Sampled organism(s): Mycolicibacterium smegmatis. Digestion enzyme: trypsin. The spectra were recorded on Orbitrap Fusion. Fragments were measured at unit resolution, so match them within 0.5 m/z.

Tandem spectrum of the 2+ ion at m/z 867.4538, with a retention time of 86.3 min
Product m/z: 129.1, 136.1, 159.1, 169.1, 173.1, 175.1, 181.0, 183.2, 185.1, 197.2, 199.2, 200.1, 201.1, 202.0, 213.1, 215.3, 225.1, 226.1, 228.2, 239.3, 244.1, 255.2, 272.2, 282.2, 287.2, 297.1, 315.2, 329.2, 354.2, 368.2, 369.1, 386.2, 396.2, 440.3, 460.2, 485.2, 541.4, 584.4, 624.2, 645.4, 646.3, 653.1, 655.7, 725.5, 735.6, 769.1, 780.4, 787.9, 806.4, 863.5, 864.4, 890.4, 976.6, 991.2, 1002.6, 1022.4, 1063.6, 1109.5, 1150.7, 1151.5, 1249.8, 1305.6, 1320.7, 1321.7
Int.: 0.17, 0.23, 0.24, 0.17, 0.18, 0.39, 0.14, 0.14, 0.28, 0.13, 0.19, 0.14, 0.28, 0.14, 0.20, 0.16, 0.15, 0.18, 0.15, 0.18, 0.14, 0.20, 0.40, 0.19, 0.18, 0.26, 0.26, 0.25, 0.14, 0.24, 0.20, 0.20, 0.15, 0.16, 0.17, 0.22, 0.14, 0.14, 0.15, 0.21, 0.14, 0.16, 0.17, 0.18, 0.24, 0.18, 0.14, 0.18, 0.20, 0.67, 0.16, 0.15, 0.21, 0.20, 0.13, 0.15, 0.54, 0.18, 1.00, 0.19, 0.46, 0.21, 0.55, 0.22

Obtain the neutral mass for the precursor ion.
Neutral mass = 2 × (m/z − 1.00728) = 1732.893 Da.

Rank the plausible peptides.
  GGSLVAVSSLGAFQGMPR: 0.99

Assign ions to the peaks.
1150.7 y11
863.5 y8
1320.7 y13
1063.6 y10
1249.8 y12
272.2 y2
175.1 y1
315.2 b4
297.1 b4-H2O
1321.7 y13 iso1
485.2 b6
976.6 y9
806.4 y7
255.2 y2-NH3
386.2 a5 or y3-NH3
1151.5 y11 iso1
287.2 a4
460.2 y4
864.4 y8 iso1
396.2 b5-H2O
584.4 b7

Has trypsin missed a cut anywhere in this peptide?
Missed cleavages: none.